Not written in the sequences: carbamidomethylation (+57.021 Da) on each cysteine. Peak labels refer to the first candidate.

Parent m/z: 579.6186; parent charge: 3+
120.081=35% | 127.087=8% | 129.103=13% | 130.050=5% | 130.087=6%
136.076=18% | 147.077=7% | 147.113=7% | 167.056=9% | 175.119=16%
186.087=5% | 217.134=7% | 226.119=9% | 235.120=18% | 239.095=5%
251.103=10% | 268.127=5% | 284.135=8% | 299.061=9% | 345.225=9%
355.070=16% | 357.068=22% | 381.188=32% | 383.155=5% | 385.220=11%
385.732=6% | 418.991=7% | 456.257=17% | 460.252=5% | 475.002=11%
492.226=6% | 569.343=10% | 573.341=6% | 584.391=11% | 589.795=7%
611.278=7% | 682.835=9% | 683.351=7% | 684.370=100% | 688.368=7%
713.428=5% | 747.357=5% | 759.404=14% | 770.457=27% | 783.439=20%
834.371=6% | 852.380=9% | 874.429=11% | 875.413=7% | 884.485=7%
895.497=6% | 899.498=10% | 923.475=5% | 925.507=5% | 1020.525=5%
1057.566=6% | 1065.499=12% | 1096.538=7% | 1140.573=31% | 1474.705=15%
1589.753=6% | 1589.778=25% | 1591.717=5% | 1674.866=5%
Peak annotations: y1 at 147.113 | y5 at 584.391 | y6 at 713.428 | y7 at 770.457 | y7^2 at 385.732 | y8 at 899.498 | y10 at 1057.566 | y12^2 at 682.835 | y14 at 1589.778 | y1-H2O at 129.103 | y1-NH3 at 130.087 | y13-H2O at 1474.705 | a2 at 217.134 | imm(F) at 120.081
Putative IDs:
* FPQCFSAEGEARPLK, probability 0.99
Mods: only the fixed ones
Molecular formula: C77H117N21O23S
Theoretical neutral mass: 1735.8352 Da
Precursor error: -0.7 ppm
Intensity explained: 24%
Cleavages seen: 8 of 14
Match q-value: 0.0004
Source protein: RNA chaperone ProQ (proQ, A0ABD0BR87)
Position in protein: 21-35
Organism: Enterobacter cloacae
Precursor neutral mass: 1735.834 Da
Residues whose order the peaks leave open: P2-Q3, C4-F5, S6-A7, A11-L14

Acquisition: The material is from Enterobacter cloacae. Recorded for this sample: strain: ATCC 23355; material: cell lysate; extract: streptavidin enrichment of click-labelled proteins. The sample was digested using trypsin. Instrument of acquisition: Q Exactive Plus. Fragment peaks have been charge-reduced to 1+ wherever their charge could be determined.